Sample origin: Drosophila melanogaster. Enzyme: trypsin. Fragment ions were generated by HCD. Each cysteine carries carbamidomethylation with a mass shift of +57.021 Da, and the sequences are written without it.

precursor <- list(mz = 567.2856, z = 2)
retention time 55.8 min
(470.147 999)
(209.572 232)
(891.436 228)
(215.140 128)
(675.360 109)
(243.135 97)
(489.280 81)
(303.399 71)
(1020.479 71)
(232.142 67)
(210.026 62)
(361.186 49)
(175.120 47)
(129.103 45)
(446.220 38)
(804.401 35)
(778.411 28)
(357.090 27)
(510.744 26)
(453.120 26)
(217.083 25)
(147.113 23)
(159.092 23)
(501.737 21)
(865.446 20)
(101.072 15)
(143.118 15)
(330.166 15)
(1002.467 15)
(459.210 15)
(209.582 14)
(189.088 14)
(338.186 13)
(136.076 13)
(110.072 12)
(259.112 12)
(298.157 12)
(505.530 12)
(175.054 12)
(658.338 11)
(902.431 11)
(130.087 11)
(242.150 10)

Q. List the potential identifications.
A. IESEWKEGR
Chance of being right: 99%

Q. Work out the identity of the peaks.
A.
W immonium 159.092
y1 175.120
a2 215.140
y2 232.142
b2 243.135
b3 330.166
y5^2+ 338.186
y3 361.186
y7^2+ 446.220
b4 459.210
y4 489.280
y8-H2O^2+ 501.737
y8^2+ 510.744
y5-NH3 658.338
y5 675.360
y6 804.401
y7 891.436
b7 902.431
y8-H2O 1002.467
y8 1020.479

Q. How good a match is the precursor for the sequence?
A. We calculate m/z 567.2829, so the error is +4.7 ppm.

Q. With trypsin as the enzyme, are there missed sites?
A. Cleavage was missed after K6, for a total of 1.